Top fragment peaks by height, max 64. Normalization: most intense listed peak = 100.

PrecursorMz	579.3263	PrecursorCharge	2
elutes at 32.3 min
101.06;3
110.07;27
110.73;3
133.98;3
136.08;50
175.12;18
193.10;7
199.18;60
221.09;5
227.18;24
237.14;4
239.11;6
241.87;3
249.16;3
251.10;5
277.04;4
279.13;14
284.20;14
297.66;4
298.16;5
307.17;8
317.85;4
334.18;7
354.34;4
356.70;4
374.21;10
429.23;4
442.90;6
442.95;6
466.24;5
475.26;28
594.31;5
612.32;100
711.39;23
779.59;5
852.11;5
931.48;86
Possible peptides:
1. LLGYVHTAQR: very strong
Mods: none
Molecular formula: C52H84N16O14
Theoretical neutral mass: 1156.6353 Da
Error: +2.4 ppm
Bonds covered: 7 of 9
From protein: 5'-Nucleotidase C-terminal domain-containing protein (HMPREF9195_01411, A0AA87NRB0)
Residues: 79-88
Neutral mass: 1156.638 Da
Peak labels:
612.32 y5
931.48 y8
199.18 a2
136.08 Y immonium
475.26 y4
110.07 H immonium
227.18 b2
711.39 y6
175.12 y1
284.20 b3
374.21 y3
334.18 internal LGY
193.10 internal GY-CO
239.11 internal HT
594.31 y5-H2O
221.09 internal GY
466.24 y8 2+
297.66 y5-H2O 2+
237.14 internal VH

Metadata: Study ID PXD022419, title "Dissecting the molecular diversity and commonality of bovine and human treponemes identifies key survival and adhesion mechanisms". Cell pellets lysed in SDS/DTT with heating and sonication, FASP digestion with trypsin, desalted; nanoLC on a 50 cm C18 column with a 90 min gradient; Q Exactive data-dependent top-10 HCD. Protein cleavage by trypsin. Tandem mass spectra were obtained on Q Exactive.